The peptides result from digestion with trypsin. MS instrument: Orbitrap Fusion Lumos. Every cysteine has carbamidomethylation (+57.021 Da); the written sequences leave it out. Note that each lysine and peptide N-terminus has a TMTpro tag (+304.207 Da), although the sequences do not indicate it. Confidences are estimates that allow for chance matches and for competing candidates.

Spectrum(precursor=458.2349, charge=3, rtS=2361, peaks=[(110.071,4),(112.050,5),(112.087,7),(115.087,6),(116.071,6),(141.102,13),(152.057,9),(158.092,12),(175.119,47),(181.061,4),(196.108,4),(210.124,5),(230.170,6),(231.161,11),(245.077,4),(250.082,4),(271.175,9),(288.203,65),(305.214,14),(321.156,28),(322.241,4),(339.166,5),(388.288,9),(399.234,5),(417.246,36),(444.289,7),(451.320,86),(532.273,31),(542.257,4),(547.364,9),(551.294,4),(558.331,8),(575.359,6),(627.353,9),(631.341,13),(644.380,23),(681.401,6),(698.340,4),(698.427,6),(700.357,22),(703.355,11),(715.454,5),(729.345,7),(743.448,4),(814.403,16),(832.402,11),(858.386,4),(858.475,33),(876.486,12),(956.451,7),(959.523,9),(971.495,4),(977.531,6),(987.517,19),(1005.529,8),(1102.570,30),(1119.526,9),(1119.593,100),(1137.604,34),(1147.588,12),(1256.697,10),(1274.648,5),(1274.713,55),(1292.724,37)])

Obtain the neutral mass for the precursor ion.
Mass (neutral) 1371.683 Da, computed as (m/z − 1.00728) × 3.

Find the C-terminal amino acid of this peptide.
Arginine, i.e. R.

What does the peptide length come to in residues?
Number of residues: 8.

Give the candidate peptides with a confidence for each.
RNS[Phospho]VDELR - confident

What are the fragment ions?
immonium R-NH3 = 112.087 | y1-NH3 = 158.092 | y1 = 175.119 | b1 2+ = 231.161 | y2-NH3 = 271.175 | y2 = 288.203 | whole tag = 305.214 | y3-H2O = 399.234 | y3 = 417.246 | y4 = 532.273 | a2 = 547.364 | b2-NH3 = 558.331 | b2 = 575.359 | y5 = 631.341 | b3-H3PO4 = 644.380 | y6-H3PO4 = 700.357 | b4-H3PO4 = 743.448 | y7-H3PO4 = 814.403 | b5-H3PO4 = 858.475 | b5 = 956.451 | b6-H3PO4 = 987.517